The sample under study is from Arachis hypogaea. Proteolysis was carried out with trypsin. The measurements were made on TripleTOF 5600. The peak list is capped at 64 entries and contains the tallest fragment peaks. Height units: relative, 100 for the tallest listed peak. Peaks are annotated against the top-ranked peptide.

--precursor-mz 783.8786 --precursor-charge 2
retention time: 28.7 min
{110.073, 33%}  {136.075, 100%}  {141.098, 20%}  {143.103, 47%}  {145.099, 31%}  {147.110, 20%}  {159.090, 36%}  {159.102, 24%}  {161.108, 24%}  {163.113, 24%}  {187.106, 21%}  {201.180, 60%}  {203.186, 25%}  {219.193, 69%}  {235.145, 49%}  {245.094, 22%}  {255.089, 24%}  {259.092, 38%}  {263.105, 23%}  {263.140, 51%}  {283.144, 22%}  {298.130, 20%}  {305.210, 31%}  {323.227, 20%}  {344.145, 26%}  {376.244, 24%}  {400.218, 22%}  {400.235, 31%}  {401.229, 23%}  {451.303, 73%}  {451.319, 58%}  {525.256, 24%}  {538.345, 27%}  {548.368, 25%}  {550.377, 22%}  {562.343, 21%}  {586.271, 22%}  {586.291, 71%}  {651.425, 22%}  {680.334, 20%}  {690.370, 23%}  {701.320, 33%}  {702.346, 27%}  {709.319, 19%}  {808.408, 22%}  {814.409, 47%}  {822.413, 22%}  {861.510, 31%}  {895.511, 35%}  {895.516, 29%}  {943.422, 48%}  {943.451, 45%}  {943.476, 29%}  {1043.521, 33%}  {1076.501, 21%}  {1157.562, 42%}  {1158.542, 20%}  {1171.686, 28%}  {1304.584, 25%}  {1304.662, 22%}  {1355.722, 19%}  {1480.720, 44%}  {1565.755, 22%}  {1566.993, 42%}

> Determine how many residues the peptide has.
It contains 14 residues.

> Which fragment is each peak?
400.235 (y4); 586.291 (y6 +GE); 701.320 (y7 +D); 814.409 (y8 +I); 943.451 (y9 +E); 1157.562 (y11 +DV); 263.140 (b2 +VY); 235.145 (a2); 344.145 (int DVE); 136.075 (imm Y)

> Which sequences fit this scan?
VYFDVEIDGEPAGR - 0.99

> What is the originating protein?
Peptidyl-prolyl cis-trans isomerase (Ahy_A01g004413, A0A445EW07), residues 34 to 47.